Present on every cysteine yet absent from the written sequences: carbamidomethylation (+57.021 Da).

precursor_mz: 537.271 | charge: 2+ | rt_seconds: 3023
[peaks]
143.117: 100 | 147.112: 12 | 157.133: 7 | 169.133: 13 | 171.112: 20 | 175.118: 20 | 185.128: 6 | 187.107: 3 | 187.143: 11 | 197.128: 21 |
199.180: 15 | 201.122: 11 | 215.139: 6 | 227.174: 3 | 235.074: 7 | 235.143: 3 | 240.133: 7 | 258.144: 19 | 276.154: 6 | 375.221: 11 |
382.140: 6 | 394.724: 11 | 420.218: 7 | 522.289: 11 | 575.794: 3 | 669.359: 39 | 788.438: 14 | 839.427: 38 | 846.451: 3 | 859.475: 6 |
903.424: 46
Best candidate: GISM(+15.99)FFVEK (confidence 99%)
Elemental formula: C50H76N10O14S
Theoretical neutral mass: 1072.5263 Da
Share of listed intensity explained: 69%
Cleavages seen: 7 of 8
Measured neutral mass: 1072.527 Da
Ions assigned:
| m/z | ion |
|---|---|
| 143.117 | a2 |
| 903.424 | y7 |
| 669.359 | y5 |
| 839.427 | y7-CH4SO |
| 171.112 | b2 |
| 258.144 | b3 |
| 147.112 | y1 |
| 522.289 | y4 |
| 375.221 | y3 |
| 201.122 | internal-IS |
| 235.074 | internal-SM(+15.99) |
| 240.133 | b3-H2O |
| 276.154 | y2 |
| 382.140 | internal-SM(+15.99)F |

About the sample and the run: Ancient dental calculus from individuals of the western Eurasian steppe, from the Eneolithic to the Late Bronze Age, was analysed by shotgun palaeoproteomics. The aim was to detect dietary milk proteins and their animal source, and to test whether dairying began at the start of the Early Bronze Age. Each run is one individual's calculus extract. Sample conditions: organism: Homo sapiens; material: dental calculus (ancient). The peptides come from proteins digested with trypsin. The mass spectrometer used for acquisition was Q Exactive HF.